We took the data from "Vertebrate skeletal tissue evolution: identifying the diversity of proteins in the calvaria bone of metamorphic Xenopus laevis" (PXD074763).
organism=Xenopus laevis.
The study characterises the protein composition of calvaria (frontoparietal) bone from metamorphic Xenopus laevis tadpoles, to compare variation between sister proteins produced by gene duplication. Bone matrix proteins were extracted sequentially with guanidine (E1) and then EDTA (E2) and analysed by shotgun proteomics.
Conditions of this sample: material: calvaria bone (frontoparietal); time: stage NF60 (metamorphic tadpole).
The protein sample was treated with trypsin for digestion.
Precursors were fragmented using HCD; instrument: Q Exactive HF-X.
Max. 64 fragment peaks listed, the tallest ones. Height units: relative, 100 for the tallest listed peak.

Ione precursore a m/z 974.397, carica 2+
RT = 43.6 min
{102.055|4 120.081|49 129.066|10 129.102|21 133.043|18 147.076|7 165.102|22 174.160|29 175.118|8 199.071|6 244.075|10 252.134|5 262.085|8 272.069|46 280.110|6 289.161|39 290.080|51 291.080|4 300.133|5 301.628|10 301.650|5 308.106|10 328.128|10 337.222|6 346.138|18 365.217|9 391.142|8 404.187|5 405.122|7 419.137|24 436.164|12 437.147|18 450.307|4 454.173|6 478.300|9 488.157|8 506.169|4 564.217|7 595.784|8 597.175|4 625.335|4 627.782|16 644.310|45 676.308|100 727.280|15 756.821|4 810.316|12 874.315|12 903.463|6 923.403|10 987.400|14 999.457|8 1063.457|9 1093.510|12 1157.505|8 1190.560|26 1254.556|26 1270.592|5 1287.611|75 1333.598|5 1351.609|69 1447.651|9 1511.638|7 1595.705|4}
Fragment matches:
a1 102.055
F immonium 120.081
C(cam) immonium 133.043
y1 175.118
PPG internal 252.134
a2 262.085
b2-18 272.069
C(+57.02)F-28 internal 280.110
y2 289.161
b2 290.080
C(+57.02)F internal 308.106
PPGL internal 365.217
y3 404.187
b3-18 419.137
b3 437.147
PPGLI internal 478.300
y4 564.217
y10-64^2 595.784
b4 597.175
PPGLIM(+15.99) internal 625.335
y10^2 627.782
y11-64^2 644.310
y11^2 676.308
y5 727.280
y6-64 810.316
y6 874.315
y7-64 923.403
y7 987.400
y9-64 1093.510
y9 1157.505
y10-64 1190.560
y10 1254.556
y11-64 1287.611
y11-18 1333.598
y11 1351.609
y12 1511.638
Ranked matches:
#1 EC(+57.02)FC(+57.02)PPGLIM(+15.99)YC(+57.02)DNR (0.99)
Modified residues: carbamidomethylation on C2, carbamidomethylation on C4, oxidation on M10 and carbamidomethylation on C12 | Explained intensity: 75% | Cleavages seen: 12 of 14 | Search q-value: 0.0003 | Precursor neutral mass: 1946.779 Da | Order not fixed by the main ion series: E1-C2, G7-L8